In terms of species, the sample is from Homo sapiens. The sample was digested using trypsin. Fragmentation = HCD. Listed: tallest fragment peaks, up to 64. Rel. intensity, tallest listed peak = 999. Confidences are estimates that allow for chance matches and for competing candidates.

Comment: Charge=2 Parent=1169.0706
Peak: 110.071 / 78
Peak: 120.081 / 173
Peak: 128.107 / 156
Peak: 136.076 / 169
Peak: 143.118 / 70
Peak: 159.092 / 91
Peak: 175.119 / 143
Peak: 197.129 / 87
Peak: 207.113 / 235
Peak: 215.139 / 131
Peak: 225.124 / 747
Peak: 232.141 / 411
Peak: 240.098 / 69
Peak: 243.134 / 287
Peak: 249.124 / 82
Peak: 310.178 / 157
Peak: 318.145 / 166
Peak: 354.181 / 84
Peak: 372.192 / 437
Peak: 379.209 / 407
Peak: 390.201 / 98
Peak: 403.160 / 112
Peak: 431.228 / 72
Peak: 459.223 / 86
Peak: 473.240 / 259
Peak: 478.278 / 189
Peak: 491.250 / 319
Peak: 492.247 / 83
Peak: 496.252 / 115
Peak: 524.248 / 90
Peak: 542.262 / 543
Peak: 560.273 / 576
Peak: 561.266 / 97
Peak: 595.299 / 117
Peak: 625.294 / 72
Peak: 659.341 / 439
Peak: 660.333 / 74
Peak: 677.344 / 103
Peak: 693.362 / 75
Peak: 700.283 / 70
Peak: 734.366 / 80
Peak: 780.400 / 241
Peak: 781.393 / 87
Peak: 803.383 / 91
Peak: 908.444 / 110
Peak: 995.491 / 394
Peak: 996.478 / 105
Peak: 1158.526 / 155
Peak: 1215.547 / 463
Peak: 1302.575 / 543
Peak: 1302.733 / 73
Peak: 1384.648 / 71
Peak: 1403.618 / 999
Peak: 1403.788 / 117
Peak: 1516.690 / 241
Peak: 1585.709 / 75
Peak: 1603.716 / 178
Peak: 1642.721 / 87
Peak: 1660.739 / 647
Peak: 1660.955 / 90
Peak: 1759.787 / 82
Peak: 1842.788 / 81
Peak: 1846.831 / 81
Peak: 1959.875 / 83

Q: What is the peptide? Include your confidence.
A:
* (+42.01)-LSFTSVGSITSGYSQSSQVFGR	0.99

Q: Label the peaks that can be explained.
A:
- 175.119: y1
- 232.141: y2
- 379.209: y3
- 478.278: y4
- 693.362: y6
- 780.400: y7
- 995.491: y9
- 243.134: b2
- 390.201: b3
- 491.250: b4
- 677.344: b6
- 734.366: b7
- 225.124: b2-H2O
- 372.192: b3-H2O
- 473.240: b4-H2O
- 560.273: b5-H2O
- 659.341: b6-H2O
- 128.107: a1
- 215.139: a2
- 249.124: FT internal
- 120.081: imm F
- 136.076: imm Y

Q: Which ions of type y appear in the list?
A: y1, y2, y3, y4, y6, y7 and y9.

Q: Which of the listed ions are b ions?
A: b2, b3, b4, b6 and b7.

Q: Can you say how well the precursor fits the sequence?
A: Taking 1169.0715 as the calculated m/z, the error equals -0.8 ppm.